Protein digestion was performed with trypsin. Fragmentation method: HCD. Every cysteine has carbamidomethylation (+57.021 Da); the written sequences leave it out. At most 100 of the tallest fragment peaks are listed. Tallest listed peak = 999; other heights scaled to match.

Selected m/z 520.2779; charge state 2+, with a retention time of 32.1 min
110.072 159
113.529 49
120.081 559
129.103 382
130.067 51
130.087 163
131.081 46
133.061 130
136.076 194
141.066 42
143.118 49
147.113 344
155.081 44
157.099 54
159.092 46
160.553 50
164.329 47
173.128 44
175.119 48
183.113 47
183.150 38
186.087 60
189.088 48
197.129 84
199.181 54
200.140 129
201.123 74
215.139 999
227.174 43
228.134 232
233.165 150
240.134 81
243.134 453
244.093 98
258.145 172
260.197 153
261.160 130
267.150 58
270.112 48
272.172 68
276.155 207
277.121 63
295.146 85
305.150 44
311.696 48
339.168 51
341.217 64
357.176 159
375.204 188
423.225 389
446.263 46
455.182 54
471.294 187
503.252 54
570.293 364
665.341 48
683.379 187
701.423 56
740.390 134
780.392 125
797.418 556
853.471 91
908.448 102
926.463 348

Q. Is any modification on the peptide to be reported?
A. The answer is no.

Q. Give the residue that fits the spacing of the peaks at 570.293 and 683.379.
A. For a gap of 113.086, the match is leucine or isoleucine (L/I), with residue mass 113.084.

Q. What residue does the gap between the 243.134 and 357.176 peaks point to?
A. That is a gap of 114.042, so it matches asparagine (N) (residue mass 114.043).

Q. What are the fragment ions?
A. {"147.113": "y1 +K", "276.155": "y2 +E", "423.225": "y3 +F", "570.293": "y4 +F", "683.379": "y5 +L", "797.418": "y6 +N", "926.463": "y7 +E", "243.134": "b2 +LE", "357.176": "b3 +N", "129.103": "y1-H2O", "130.087": "y1-NH3", "258.145": "y2-H2O", "780.392": "y6-NH3", "908.448": "y7-H2O", "339.168": "b3-H2O", "215.139": "a2", "200.140": "internal-NL-CO", "228.134": "internal-NL", "233.165": "internal-LF-CO", "244.093": "internal-EN", "261.160": "internal-LF", "267.150": "internal-FF-CO", "277.121": "internal-FE", "295.146": "internal-FF", "375.204": "internal-NLF", "120.081": "imm F"}

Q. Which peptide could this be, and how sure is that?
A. LENLFFEK - 99%

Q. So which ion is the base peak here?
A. m/z 215.139: a2, the first 2 residues (LE), charge 1+, minus CO.